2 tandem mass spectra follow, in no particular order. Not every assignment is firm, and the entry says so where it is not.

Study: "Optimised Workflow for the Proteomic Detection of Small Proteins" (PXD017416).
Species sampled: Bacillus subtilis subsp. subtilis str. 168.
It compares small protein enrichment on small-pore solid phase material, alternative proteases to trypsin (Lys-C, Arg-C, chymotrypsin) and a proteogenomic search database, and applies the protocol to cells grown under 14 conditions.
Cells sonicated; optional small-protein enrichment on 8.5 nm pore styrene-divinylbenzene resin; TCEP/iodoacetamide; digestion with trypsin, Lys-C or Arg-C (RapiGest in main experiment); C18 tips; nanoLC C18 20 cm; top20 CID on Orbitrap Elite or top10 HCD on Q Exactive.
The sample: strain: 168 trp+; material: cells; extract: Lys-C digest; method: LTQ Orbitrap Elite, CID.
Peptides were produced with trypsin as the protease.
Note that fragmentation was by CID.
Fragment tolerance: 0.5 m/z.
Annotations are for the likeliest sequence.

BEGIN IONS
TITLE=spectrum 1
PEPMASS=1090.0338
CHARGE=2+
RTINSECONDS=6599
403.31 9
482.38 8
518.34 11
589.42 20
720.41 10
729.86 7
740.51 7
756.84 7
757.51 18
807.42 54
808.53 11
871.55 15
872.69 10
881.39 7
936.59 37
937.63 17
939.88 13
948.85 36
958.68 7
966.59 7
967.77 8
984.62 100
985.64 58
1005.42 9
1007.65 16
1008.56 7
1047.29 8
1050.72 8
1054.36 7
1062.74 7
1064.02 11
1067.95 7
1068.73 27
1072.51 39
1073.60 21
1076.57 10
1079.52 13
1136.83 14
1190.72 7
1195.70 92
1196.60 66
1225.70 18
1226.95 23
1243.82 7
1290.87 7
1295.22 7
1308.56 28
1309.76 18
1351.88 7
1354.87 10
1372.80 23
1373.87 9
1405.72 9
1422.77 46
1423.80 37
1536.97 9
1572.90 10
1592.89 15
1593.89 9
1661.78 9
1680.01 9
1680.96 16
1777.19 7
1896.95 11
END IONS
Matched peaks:
403.31,y4+
518.34,y5+ +D
589.42,y6+ +A
720.41,y7+ +M
807.42,y8+ +S
936.59,y9+ +E
1007.65,y10+ +A
1195.70,y12+ +TS
1422.77,y14+ +NI
1592.89,y16+ +GL
1680.01,y17+ +S
948.85,y19++ +SE
1005.42,y20++ +L
757.51,b7+
871.55,b8+ +N
984.62,b9+ +I
1243.82,b12+ +TSA
1372.80,b13+ +E
1076.57,y11-H2O+
1290.87,y13-H2O+
1405.72,y14-NH3+
482.38,b4-H2O+
740.51,b7-NH3+
966.59,b9-H2O+
1068.73,b10-NH3+
1225.70,b12-H2O+
1354.87,b13-H2O+
1572.90,b15-H2O+
808.53,y8+ isotope
872.69,b8+ isotope
937.63,y9+ isotope
985.64,b9+ isotope
1008.56,y10+ isotope
1196.60,y12+ isotope
1373.87,b13+ isotope
1423.80,y14+ isotope
1593.89,y16+ isotope
Best candidate: [Carbamidomethyl]-ILSESGLNITSAESMADGAQK
Confidence in the match: favoured
Could also be: nothing close

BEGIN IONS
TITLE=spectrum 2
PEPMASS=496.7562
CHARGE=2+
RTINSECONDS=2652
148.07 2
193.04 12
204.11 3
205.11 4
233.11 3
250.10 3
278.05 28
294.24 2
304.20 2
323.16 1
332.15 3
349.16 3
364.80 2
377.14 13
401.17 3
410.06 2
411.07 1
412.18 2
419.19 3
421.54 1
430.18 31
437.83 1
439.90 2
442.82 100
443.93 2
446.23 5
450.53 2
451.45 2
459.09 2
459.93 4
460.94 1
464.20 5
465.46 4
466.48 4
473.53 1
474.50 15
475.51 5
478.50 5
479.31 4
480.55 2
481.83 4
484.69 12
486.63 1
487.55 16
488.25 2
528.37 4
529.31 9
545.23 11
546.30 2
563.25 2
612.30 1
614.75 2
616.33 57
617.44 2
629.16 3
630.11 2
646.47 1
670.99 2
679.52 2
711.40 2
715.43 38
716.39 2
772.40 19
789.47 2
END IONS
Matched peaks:
204.11,y2+ +GK
430.18,y4+ +PE
529.31,y5+ +V
616.33,y6+ +S
715.43,y7+ +V
772.40,y8+ +G
278.05,b2+ +[Carbamidomethyl]-YG
377.14,b3+ +V
464.20,b4+ +S
563.25,b5+ +V
446.23,b4-H2O+
545.23,b5-H2O+
193.04,a1+
250.10,a2+
349.16,a3+
487.55,precursor-H2O++
546.30,b5-H2O+ isotope
617.44,y6+ isotope
716.39,y7+ isotope
Best candidate: [Carbamidomethyl]-YGVSVPEGK
Confidence in the match: favoured
Could also be: nothing close